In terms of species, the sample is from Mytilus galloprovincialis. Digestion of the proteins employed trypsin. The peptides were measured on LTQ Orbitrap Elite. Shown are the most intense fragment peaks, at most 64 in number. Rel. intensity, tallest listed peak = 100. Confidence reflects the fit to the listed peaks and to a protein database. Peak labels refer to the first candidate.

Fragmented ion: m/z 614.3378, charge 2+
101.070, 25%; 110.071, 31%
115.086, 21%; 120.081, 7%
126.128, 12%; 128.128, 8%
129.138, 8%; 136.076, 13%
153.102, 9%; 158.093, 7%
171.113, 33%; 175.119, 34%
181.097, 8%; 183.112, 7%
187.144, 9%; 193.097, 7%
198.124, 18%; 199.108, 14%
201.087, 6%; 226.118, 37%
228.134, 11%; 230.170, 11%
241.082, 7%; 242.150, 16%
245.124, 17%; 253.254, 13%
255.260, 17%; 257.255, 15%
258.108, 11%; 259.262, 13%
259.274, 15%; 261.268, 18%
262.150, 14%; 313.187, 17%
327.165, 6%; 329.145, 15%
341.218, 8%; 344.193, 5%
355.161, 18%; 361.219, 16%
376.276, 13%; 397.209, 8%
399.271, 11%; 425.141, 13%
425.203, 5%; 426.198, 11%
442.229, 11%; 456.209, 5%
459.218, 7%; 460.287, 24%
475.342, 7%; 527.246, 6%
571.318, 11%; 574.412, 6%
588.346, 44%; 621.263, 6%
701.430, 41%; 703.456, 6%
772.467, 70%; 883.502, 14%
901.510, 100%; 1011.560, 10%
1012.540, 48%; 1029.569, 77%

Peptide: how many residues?
11 residues.

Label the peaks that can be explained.
- 175.12: y1 +R
- 262.15: y2 +S
- 361.22: y3 +V
- 460.29: y4 +V
- 588.35: y5 +Q
- 701.43: y6 +I
- 772.47: y7 +A
- 901.51: y8 +E
- 1029.57: y9 +Q
- 199.11: b2 +TP
- 327.17: b3 +Q
- 456.21: b4 +E
- 527.25: b5 +A
- 158.09: y1-NH3
- 245.12: y2-NH3
- 344.19: y3-NH3
- 571.32: y5-NH3
- 883.50: y8-H2O
- 1011.56: y9-H2O
- 1012.54: y9-NH3
- 181.10: b2-H2O
- 171.11: a2
- 198.12: int PQ-CO
- 201.09: int EA
- 226.12: int PQ
- 228.13: int QV
- 242.15: int IQ
- 258.11: int QE
- 313.19: int AIQ
- 329.15: int QEA
- 341.22: int IQV
- 355.16: int PQE
- 426.20: int PQEA
- 442.23: int QEAI
- 101.07: immonium Q

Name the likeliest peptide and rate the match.
  TPQEAIQVVSR, probability 0.99

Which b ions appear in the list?
b2, b3, b4 and b5.

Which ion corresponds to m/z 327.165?
The signal at m/z 327.165 is annotated b3: the first 3 residues (TPQ), charge 1+.

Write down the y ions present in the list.
y1, y2, y3, y4, y5, y6, y7, y8 and y9.

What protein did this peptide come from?
Glycogen synthase kinase 3 beta (MGAL_10B067063, A0A8B6CP94), residues 307 to 317.